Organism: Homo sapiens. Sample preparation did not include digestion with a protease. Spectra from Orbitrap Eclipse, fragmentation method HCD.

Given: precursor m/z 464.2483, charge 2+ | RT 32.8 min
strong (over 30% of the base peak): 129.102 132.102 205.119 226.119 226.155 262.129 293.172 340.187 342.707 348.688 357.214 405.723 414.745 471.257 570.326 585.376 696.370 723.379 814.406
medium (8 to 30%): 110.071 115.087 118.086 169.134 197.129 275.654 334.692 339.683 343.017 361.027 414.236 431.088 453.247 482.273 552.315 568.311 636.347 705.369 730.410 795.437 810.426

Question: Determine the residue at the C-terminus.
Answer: Valine, V.

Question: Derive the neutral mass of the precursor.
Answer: In daltons, 926.482, from (m/z − 1.00728) × 2.

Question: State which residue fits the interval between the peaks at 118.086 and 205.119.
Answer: The residue mass of serine (S) is 87.032, which matches the gap of 87.033.

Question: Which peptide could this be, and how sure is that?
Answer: LPRDPGSSV (99%)

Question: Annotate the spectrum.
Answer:
118.086  y1
205.119  y2
814.406  y8
482.273  b4
636.347  b6
723.379  b7
705.369  b7-H2O

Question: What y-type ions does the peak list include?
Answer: y1, y2 and y8.

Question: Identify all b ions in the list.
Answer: b4, b6 and b7.

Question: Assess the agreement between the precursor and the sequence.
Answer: By calculation the m/z is 464.2483, which means an error of -0.1 ppm.

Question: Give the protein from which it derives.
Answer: Netrin receptor UNC5B (UNC5B, Q8IZJ1), residues 537 to 545.